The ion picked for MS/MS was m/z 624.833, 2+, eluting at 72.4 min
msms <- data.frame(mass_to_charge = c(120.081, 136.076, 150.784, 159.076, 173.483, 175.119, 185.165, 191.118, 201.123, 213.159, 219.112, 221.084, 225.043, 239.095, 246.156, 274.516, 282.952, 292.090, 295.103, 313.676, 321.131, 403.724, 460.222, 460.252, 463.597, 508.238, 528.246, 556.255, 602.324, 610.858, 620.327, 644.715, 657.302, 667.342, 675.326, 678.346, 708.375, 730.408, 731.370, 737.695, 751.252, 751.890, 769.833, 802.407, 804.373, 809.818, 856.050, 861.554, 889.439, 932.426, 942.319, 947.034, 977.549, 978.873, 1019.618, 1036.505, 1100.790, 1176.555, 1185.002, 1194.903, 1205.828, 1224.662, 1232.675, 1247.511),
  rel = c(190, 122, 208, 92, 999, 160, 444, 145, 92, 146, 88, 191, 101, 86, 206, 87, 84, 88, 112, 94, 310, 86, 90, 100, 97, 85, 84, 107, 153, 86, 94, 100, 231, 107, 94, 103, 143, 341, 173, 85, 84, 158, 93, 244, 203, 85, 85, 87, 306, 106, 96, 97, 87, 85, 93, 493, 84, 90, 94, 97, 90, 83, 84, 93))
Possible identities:
  VIFSAEQIDAR (99%)
Modified residues: none; Matched intensity: 26%; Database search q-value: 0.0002; Protein match: Hypoxanthine phosphoribosyltransferase (CHLRE_08g358900v5, A0A2K3DGA9); Location: 65-75; Organism: Chlamydomonas reinhardtii; Order not fixed by the main ion series: V1-I2, Q7-D9
Identified fragments:
120.08,imm. F
175.12,y1
185.17,a2
213.16,b2
246.16,y2
602.32,y5
731.37,y6
802.41,y7
889.44,y8
1036.51,y9

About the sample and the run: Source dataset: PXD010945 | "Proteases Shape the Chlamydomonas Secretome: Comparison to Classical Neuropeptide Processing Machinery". Biological source: Chlamydomonas reinhardtii. The protease used was trypsin. The peptide ions were fragmented by HCD; the mass spectrometer was Orbitrap Fusion.